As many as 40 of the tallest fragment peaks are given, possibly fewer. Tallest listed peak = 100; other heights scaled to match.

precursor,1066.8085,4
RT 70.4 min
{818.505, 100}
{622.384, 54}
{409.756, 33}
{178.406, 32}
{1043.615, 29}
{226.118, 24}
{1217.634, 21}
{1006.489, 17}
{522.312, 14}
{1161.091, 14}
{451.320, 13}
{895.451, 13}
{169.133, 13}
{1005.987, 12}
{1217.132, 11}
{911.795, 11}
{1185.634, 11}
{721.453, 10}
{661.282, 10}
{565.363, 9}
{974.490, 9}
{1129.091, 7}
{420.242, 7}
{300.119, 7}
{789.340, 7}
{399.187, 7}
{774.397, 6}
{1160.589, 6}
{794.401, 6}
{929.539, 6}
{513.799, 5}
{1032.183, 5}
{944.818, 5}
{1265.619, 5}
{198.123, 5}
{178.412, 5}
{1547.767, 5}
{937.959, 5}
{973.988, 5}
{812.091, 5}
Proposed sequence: (+304.21)-DM(+15.99)LNTPLC(+57.02)PSHSSLHPVLLPSDVFDQPQPVGNK(+304.21) (prob. 90%)
Formula: C176[13C]14H301N45[15N]4O57S2; Monoisotopic mass: 4263.1953 Da; Error: +2.2 ppm; Matched intensity: 78%; Bond coverage: 13 of 32; Source protein: RNA-binding region-containing protein 3 (RNPC3, Q96LT9); Residues: 287-319; Precursor neutral mass: 4263.205 Da
Annotation: 451.320 y1 | 565.363 y2 | 622.384 y3 | 721.453 y4 | 818.505 y5 | 409.756 y5 2+ | 1043.615 y7 | 522.312 y7 2+ | 420.242 b1 | 794.401 b4 | 895.451 b5 | 1265.619 b8 | 1005.987 b15 2+ | 1160.589 b18 2+ | 1217.132 b19 2+ | 929.539 y6-NH3 | 513.799 y7-NH3 2+ | 974.490 b6-H2O | 198.123 int QP-CO | 226.118 int QP | 300.119 int PSD | 399.187 int PSDV | 661.282 int PSDVFD | 1006.489 b15 2+ isotope | 1161.091 b18 2+ isotope | 1217.634 b19 2+ isotope

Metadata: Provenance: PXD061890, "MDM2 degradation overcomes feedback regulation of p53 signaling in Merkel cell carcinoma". Organism: Homo sapiens. The protease here was trypsin. Note that the data were acquired on Orbitrap Fusion Lumos with HCD fragmentation.